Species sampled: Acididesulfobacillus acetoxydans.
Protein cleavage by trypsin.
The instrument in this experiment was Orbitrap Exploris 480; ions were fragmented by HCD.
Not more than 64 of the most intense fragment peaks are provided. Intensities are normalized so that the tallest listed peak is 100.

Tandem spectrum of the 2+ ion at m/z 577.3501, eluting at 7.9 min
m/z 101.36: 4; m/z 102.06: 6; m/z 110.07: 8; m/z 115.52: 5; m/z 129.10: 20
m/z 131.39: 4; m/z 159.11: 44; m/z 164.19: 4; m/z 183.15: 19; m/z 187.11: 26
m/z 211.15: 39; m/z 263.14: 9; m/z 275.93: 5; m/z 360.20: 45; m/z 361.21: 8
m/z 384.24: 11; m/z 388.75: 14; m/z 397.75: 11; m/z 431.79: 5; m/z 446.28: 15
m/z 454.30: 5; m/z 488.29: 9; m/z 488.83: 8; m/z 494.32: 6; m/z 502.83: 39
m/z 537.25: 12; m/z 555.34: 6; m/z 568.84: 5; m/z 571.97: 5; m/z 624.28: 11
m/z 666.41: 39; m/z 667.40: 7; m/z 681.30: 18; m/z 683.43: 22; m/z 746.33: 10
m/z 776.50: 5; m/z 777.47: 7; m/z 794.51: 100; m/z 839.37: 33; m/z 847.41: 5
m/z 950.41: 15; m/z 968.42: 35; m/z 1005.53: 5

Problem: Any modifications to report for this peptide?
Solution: No reportable modification.

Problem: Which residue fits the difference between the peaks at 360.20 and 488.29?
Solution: Peak-to-peak difference 128.09; matches lysine (K), residue mass 128.09.

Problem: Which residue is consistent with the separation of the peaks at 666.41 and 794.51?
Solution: Here the gap is 128.10, a match for lysine (K) with its residue mass of 128.09.

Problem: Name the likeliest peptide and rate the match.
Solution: RAGVPGKKPLM
Confidence: near certain, 99%
Alternatives: none

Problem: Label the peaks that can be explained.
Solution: 183.15 = internal-PL-CO, 211.15 = internal-PL, 263.14 = y2, 360.20 = y3, 384.24 = b4, 388.75 = b8-H2O^2+, 397.75 = b8^2+, 446.28 = b9^2+, 488.29 = y4, 502.83 = b10^2+, 568.84 = p-NH3^2+, 666.41 = b7, 776.50 = b8-H2O, 777.47 = b8-NH3, 794.51 = b8
Probable co-eluting peptide: SVEGTGSSSMGR (2+, m/z 577.76): 187.11 = b2, 537.25 = y5, 624.28 = y6, 681.30 = y7, 839.37 = y9, 968.42 = y10